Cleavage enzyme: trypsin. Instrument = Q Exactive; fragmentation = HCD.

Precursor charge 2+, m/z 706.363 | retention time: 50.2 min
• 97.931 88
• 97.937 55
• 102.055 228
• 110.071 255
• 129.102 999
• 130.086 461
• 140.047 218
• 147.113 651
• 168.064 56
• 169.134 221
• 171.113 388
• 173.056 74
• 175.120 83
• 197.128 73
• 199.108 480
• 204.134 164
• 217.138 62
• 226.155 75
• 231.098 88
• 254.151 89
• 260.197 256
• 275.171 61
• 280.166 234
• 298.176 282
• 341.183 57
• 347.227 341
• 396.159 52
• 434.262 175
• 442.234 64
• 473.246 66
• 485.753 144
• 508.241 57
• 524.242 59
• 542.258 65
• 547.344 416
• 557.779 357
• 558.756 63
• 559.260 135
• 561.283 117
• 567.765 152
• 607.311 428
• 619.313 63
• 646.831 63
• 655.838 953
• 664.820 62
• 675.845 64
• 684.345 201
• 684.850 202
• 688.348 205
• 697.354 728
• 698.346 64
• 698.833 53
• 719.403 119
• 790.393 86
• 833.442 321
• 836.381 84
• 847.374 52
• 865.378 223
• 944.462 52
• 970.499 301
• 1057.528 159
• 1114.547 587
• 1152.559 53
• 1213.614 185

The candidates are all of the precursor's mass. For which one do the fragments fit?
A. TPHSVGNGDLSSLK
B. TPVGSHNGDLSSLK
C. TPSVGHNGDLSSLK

Answer B: TPVGSHNGDLSSLK. Looking at matched b and y ions, we get 12 for A, 19 for B and 15 for C.

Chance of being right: 99%
Peak identities: y1 (147.113) | y2 (260.197) | y3 (347.227) | y4 (434.262) | y5 (547.344) | y7 (719.403) | y8 (833.442) | y9 (970.499) | y9++ (485.753) | y10 (1057.528) | y11 (1114.547) | y11++ (557.779) | y12 (1213.614) | y12++ (607.311) | y13++ (655.838) | b2 (199.108) | b3 (298.176) | b5 (442.234) | b9 (865.378) | y1-H2O (129.102) | y1-NH3 (130.086) | y13-H2O++ (646.831) | b3-H2O (280.166) | b6-H2O (561.283) | b9-H2O (847.374) | b11-H2O++ (524.242) | b12-H2O++ (567.765) | a2 (171.113) | precursor-H2O++ (697.354) | int(PV-CO) (169.134) | int(GD) (173.056) | int(PV) (197.128) | int(PVG) (254.151) | int(PVGS) (341.183) | immonium H (110.071)